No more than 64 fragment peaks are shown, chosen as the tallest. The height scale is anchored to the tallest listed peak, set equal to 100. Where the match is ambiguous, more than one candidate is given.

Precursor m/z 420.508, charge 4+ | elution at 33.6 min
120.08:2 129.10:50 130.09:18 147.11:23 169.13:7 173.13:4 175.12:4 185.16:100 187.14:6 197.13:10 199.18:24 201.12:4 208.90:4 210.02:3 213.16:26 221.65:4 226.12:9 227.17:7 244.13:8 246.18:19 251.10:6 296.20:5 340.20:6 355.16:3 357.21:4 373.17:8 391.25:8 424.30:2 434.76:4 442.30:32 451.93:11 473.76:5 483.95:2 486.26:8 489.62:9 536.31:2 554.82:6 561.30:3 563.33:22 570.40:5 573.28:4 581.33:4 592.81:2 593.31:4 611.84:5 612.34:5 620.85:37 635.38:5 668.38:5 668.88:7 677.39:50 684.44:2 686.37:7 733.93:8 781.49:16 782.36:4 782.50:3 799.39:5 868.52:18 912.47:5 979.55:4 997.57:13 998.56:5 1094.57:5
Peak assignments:
mz,ion
147.11,y1
246.18,y2
173.13,y3²⁺
442.30,y4
221.65,y4²⁺
570.40,y5
684.44,y6
781.49,y7
391.25,y7²⁺
868.52,y8
434.76,y8²⁺
997.57,y9
563.33,y10²⁺
620.85,y11²⁺
677.39,y12²⁺
451.93,y12³⁺
733.93,y13²⁺
489.62,y13³⁺
213.16,b2
129.10,y1-H2O
130.09,y1-NH3
979.55,y9-H2O
554.82,y10-NH3²⁺
611.84,y11-H2O²⁺
612.34,y11-NH3²⁺
668.38,y12-H2O²⁺
668.88,y12-NH3²⁺
185.16,a2
169.13,internal PV-CO
197.13,internal PV
199.18,internal IL-CO
227.17,internal IL
244.13,internal DK
296.20,internal PVV
340.20,internal PNK
355.16,internal DKE-H2O
357.21,internal LDK
373.17,internal DKE
635.38,internal PNKPVV
Interpretation: LVILDKESPNKPVVK [0.99]
Modified residues: none; Chemical formula: C77H135N19O22; Calculated monoisotopic mass: 1678.0029 Da; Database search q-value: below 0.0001; Measured neutral mass: 1678.003 Da; Stretches of unproven order: L1-V2

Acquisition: The sample was obtained from Burkholderia sp. H5.7(2011). Conditions of this sample: strain: SRS-46; genome: SAMN08567954; material: cells; treatment: untreated (no uranium); dose: 0 µM uranium; time: 1 day; medium: 4 M medium with 0.04% yeast extract. Digested with trypsin. The mass spectrometer used for acquisition was Q Exactive.